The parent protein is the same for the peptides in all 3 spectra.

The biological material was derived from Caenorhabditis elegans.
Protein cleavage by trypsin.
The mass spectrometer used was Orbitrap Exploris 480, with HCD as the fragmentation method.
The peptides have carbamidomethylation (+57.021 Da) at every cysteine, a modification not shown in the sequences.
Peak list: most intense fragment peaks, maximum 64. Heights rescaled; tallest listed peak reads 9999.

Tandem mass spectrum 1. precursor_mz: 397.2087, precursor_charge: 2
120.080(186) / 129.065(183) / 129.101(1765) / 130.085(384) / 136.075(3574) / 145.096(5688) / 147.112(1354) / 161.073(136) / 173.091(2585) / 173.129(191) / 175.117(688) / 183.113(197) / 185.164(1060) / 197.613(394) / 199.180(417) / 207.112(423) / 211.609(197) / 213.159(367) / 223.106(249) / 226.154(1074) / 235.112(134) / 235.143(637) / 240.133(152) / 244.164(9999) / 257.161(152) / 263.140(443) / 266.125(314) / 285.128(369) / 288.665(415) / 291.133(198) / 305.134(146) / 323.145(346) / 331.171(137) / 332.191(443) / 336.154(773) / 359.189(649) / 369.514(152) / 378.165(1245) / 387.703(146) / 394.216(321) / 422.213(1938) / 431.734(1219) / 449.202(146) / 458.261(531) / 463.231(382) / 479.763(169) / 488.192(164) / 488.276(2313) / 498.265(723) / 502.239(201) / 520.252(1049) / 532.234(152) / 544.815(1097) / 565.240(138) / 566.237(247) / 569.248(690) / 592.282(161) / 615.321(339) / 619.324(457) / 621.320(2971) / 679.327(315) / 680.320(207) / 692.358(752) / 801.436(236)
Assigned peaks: y1 +K 147.112 | y2 +P 244.164 | y3 +D 359.189 | y4 +V 458.261 | y5 +Y 621.320 | y6 +A 692.358 | b2 +TA 173.091 | b3 +Y 336.154 | y1-H2O 129.101 | y1-NH3 130.085 | y2-H2O 226.154 | b5-H2O 532.234 | a2 145.096 | internal-YV-CO 235.143 | internal-YV 263.140 | internal-YVD 378.165 | internal-AYVD 449.202 | imm. Y 136.075
Ranking:
1) TAYVDPK | 99%

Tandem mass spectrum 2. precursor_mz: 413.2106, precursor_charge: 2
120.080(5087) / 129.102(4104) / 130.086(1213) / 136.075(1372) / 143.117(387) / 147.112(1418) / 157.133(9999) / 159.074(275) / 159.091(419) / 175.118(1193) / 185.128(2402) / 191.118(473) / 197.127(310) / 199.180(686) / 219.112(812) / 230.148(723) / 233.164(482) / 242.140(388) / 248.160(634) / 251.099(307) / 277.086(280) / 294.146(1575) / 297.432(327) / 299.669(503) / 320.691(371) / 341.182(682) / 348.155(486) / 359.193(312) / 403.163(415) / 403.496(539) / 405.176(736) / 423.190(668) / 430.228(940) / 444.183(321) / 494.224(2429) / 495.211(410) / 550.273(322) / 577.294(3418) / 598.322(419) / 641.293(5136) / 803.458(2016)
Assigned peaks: y1 +K 147.112 | y2 +M[Oxidation] 294.146 | y3 +E 423.190 | y4 +A 494.224 | y5 +F 641.293 | b2 +AL 185.128 | y1-H2O 129.102 | y1-NH3 130.086 | y2-CH4SO 230.148 | y3-CH4SO 359.193 | y3-H2O 405.176 | y4-CH4SO 430.228 | y5-CH4SO 577.294 | a2 157.133 | internal-FA-CO 191.118 | internal-FA 219.112 | internal-EM[Oxidation] 277.086 | internal-FAE 348.155 | imm. F 120.080
Ranking:
1) ALFAEM[Oxidation]K | 99%

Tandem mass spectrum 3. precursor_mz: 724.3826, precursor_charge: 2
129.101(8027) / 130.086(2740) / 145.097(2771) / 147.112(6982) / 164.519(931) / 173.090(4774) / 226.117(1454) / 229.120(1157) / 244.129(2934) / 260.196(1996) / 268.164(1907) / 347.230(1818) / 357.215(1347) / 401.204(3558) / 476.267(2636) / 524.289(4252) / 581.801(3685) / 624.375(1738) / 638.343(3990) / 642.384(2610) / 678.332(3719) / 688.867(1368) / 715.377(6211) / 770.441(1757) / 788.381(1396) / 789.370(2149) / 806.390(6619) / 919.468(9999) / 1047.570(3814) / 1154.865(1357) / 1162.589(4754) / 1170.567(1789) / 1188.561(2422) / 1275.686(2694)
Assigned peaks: y1 +K 147.112 | y2 +I 260.196 | y3 +S 347.230 | y4 +E 476.267 | y6 +SD 678.332 | y7 +Q 806.390 | y8 +L 919.468 | y9 +K 1047.570 | y9^2 524.289 | y10 +D 1162.589 | y10^2 581.801 | y11 +L 1275.686 | y11^2 638.343 | y12^2 +T 688.867 | b2 +AT 173.090 | b4 +LD 401.204 | b6 +KL 642.384 | b7 +Q 770.441 | b11 1188.561 | y1-H2O 129.101 | y1-NH3 130.086 | y7-H2O 788.381 | y7-NH3 789.370 | b3-H2O 268.164 | b6-H2O 624.375 | b11-H2O 1170.567 | a2 145.097 | precursor-H2O^2 715.377 | internal-LD 229.120 | internal-DK 244.129 | internal-LDK 357.215
Ranking:
1) ATLDKLQSDESIK | 99%

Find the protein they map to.
Trifunctional enzyme subunit alpha, mitochondrial (ech-1.2, Q9GYT0).

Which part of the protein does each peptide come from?
ALFAEMK (85-91), ATLDKLQSDESIK (92-104), TAYVDPK (329-335).

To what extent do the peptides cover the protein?
27 of the 781 residues, or 3%.